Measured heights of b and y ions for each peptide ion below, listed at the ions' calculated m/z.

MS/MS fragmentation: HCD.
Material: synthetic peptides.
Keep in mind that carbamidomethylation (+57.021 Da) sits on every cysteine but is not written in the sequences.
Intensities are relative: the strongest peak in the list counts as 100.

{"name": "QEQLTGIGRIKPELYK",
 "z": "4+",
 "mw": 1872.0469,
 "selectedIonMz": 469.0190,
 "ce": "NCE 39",
 "masses": [637.385, 147.113, 310.176, 552.332, 687.909, 649.356, 423.260, 325.181, 258.108, 608.874, 425.259, 386.167, 458.942, 744.451, 777.451, 406.252, 890.535, 368.557, 576.321, 1103.657],
 "heights": [100, 88, 85, 60, 59, 55, 36, 30, 29, 25, 18, 12, 12, 10, 6, 5, 5, 3, 3, 3],
 "ion": ["y11++", "y1", "y2", "y9++", "y12++", "y5", "y3", "y5++", "b2", "y10++", "y11+++", "b3", "y12+++", "y13++", "y6", "y10+++", "y7", "y9+++", "b15+++", "y9"]}

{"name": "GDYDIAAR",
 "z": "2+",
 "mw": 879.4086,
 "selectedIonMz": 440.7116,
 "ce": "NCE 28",
 "masses": [545.304, 430.277, 317.193, 708.367, 173.056, 175.119, 246.156, 354.687, 451.146, 336.119, 564.230],
 "heights": [100, 81, 67, 44, 17, 13, 13, 10, 10, 5, 2],
 "ion": ["y5", "y4", "y3", "y6", "b2", "y1", "y2", "y6++", "b4", "b3", "b5"]}

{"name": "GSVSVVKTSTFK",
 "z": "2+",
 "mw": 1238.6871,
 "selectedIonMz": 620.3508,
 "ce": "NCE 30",
 "masses": [810.472, 996.572, 498.790, 711.404, 548.324, 909.540, 583.309, 331.161, 147.113, 294.181, 430.230, 591.840, 244.129, 455.274, 482.261, 395.229, 529.298, 1095.641, 145.061, 405.740, 758.441, 946.520, 1093.589, 845.473],
 "heights": [100, 79, 66, 48, 40, 40, 31, 23, 20, 13, 11, 11, 9, 9, 9, 6, 6, 6, 5, 5, 5, 5, 4, 2],
 "ion": ["y7", "y9", "y9++", "y6", "y10++", "y8", "y5", "b4", "y1", "y2", "b5", "y11++", "b3", "y8++", "y4", "y3", "b6", "y10", "b2", "y7++", "b8", "b10", "b11", "b9"]}

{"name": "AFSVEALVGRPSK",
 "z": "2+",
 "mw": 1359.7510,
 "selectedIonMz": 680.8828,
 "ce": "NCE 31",
 "masses": [544.320, 956.552, 643.389, 756.473, 827.510, 1142.653, 571.830, 306.145, 219.113, 147.113, 487.299, 528.314, 1055.621, 645.364, 478.780, 718.377, 605.293, 534.256, 414.259, 234.145, 405.213, 1214.653],
 "heights": [100, 71, 64, 51, 51, 33, 31, 28, 27, 25, 20, 15, 15, 12, 10, 10, 9, 7, 4, 3, 2, 2],
 "ion": ["y5", "y9", "y6", "y7", "y8", "y11", "y11++", "b3", "b2", "y1", "y4", "y10++", "y10", "y12++", "y9++", "b7", "b6", "b5", "y8++", "y2", "b4", "b12"]}

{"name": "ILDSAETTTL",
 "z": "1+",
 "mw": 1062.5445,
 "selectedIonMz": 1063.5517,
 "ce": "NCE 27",
 "masses": [629.314, 730.362, 500.271, 342.202, 831.409, 429.234, 932.457, 564.288, 233.150, 227.175, 334.197, 435.245, 635.325, 722.357],
 "heights": [100, 75, 51, 29, 26, 18, 17, 15, 14, 13, 7, 7, 6, 5],
 "ion": ["b6", "b7", "b5", "b3", "b8", "b4", "b9", "y5", "y2", "b2", "y3", "y4", "y6", "y7"]}

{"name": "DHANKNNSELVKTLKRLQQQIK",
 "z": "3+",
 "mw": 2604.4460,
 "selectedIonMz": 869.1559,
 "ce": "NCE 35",
 "masses": [253.093, 324.130, 147.113, 1141.669, 1255.784, 1020.600, 1177.187, 260.197, 438.173, 1084.647, 913.558, 1041.653, 1154.737, 505.718, 566.268, 692.443, 963.578, 1383.879, 562.260, 516.314, 757.457, 798.520, 906.557, 1123.513, 1173.635, 1222.581, 388.255, 741.978, 1045.577, 628.396, 644.373, 726.365],
 "heights": [100, 40, 15, 15, 13, 12, 12, 10, 10, 9, 7, 7, 6, 5, 5, 5, 5, 5, 4, 3, 3, 3, 3, 3, 3, 3, 2, 2, 2, 1, 1, 1],
 "ion": ["b2", "b3", "y1", "y19++", "y10", "y17++", "y20++", "y2", "b4", "y18++", "y7", "y8", "y9", "b9++", "b5", "y11++", "y16++", "y11", "b10++", "y4", "y6", "y13++", "y15++", "b10", "b20++", "b11", "y3", "y12++", "b18++", "y10++", "y5", "b13++"]}

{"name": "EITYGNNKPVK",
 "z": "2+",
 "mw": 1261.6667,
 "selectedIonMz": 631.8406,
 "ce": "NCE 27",
 "masses": [510.777, 1020.547, 756.436, 919.500, 243.134, 343.234, 460.253, 567.319, 147.113, 344.182, 699.415, 1116.568, 678.309, 471.329, 585.372, 246.181, 378.722],
 "heights": [100, 76, 56, 43, 27, 27, 19, 17, 15, 15, 8, 7, 5, 4, 4, 2, 2],
 "ion": ["y9++", "y9", "y7", "y8", "b2", "y3", "y8++", "y10++", "y1", "b3", "y6", "b10", "b6", "y4", "y5", "y2", "y7++"]}

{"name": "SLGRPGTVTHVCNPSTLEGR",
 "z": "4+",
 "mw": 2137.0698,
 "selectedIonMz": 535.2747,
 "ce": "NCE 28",
 "masses": [690.346, 575.315, 646.659, 474.267, 361.183, 633.325, 232.140, 969.484, 380.203, 553.309, 662.347, 201.123, 503.775, 175.119, 759.400, 237.637, 460.566, 636.320, 782.388, 832.912, 738.872, 768.436, 869.484, 288.161, 684.353, 1006.543, 1033.473],
 "heights": [100, 62, 28, 27, 26, 15, 13, 12, 11, 9, 9, 8, 6, 5, 5, 4, 4, 4, 4, 3, 2, 2, 2, 1, 1, 1, 1],
 "ion": ["b13++", "y5", "y18+++", "y4", "y3", "b12++", "y2", "y18++", "y7++", "b11++", "y6", "b2", "b10++", "y1", "y7", "y4++", "b13+++", "b18+++", "b15++", "b16++", "b14++", "b8", "b9", "y5++", "y19+++", "b10", "y9"]}

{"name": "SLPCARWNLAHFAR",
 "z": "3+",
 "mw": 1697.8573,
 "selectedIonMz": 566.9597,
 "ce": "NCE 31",
 "masses": [749.878, 701.352, 201.123, 530.283, 621.336, 175.119, 601.320, 265.645, 393.224, 301.164],
 "heights": [100, 15, 8, 8, 7, 5, 4, 3, 3, 1],
 "ion": ["y12++", "y11++", "b2", "y4", "y10++", "y1", "y5", "y4++", "y3", "y5++"]}

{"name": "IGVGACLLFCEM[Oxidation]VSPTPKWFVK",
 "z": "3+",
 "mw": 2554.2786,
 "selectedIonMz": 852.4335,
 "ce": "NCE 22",
 "masses": [1143.560, 886.431, 1079.530, 942.973, 999.515, 812.897, 1002.577, 1115.049, 1221.605, 270.181, 398.240, 545.308, 671.354, 784.439, 1089.609],
 "heights": [100, 60, 60, 50, 30, 20, 20, 20, 20, 10, 10, 10, 10, 10, 10],
 "ion": ["y19++", "y14++", "y17++", "y15++", "y16++", "y13++", "y8", "y18++", "y21++", "b3", "b5", "y9++", "b7", "b8", "y9"]}

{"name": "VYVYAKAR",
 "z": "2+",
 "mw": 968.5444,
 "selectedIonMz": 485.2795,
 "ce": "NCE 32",
 "masses": [608.352, 707.420, 263.139, 445.288, 870.483, 435.745, 354.214, 175.119, 304.679, 374.251, 362.207, 246.156],
 "heights": [100, 99, 59, 35, 23, 16, 14, 13, 12, 8, 6, 4],
 "ion": ["y5", "y6", "b2", "y4", "y7", "y7++", "y6++", "y1", "y5++", "y3", "b3", "y2"]}